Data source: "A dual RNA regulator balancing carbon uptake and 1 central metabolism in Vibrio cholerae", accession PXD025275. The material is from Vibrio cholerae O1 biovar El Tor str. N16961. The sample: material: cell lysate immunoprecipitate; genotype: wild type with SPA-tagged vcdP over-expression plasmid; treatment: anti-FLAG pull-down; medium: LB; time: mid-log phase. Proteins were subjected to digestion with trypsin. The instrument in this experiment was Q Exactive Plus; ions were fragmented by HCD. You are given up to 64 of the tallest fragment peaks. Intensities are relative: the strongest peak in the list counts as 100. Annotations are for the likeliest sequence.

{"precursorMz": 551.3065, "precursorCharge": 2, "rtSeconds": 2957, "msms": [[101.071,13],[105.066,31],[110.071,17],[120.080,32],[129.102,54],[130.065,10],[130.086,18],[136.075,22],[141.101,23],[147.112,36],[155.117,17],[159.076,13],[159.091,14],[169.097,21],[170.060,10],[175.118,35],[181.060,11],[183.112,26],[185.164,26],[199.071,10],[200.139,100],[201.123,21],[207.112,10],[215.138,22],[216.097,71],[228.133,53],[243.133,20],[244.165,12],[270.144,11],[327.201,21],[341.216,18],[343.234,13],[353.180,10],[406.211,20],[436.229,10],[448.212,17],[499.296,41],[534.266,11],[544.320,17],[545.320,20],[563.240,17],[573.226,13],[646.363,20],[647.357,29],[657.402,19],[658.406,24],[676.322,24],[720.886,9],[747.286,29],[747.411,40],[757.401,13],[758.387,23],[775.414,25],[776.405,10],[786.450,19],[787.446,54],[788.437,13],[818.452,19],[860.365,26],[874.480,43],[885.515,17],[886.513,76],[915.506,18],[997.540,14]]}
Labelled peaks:
m/z 101.071: imm Q
m/z 129.102: y1-H2O
m/z 130.086: y1-NH3
m/z 147.112: y1
m/z 200.139: a2
m/z 228.133: b2
m/z 327.201: b3
m/z 341.216: int LVQ
m/z 406.211: y3
m/z 534.266: y4
m/z 647.357: y5
m/z 758.387: y6-NH3
m/z 775.414: y6
m/z 874.480: y7
First choice: NLVQLQMQK
Posterior probability: 0.50
Other contenders: NIVQLQMQK [0.50]
Leucine and isoleucine cannot be told apart here.